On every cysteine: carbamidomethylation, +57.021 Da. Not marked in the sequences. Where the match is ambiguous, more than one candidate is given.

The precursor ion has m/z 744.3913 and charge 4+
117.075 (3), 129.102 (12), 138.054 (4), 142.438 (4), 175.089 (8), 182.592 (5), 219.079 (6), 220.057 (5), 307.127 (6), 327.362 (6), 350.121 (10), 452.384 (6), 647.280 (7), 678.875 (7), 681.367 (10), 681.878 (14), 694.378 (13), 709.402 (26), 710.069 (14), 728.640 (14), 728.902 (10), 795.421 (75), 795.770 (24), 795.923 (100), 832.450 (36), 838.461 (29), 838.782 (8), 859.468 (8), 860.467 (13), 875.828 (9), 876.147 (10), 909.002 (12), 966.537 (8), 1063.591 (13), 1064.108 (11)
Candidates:
* M(ox)AMLQEEPVIVKPMPGKPNTQNPPRR | 0.80
* MAM(ox)LQEEPVIVKPMPGKPNTQNPPRR | 0.05
Protein: Transport and Golgi organization protein 1 homolog (MIA3, Q5JRA6); Residues: 1633-1658
Marked peaks for the first candidate: y12++ (681.37); y14++ (795.42); y15++ (859.47); y16++ (909.00); y19++ (1063.59); y19+++ (709.40); y23+++ (875.83); b2 (219.08); b3 (350.12); y14++ 13C (795.92)

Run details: Species: Homo sapiens. Protease used: trypsin. Fragmented by HCD.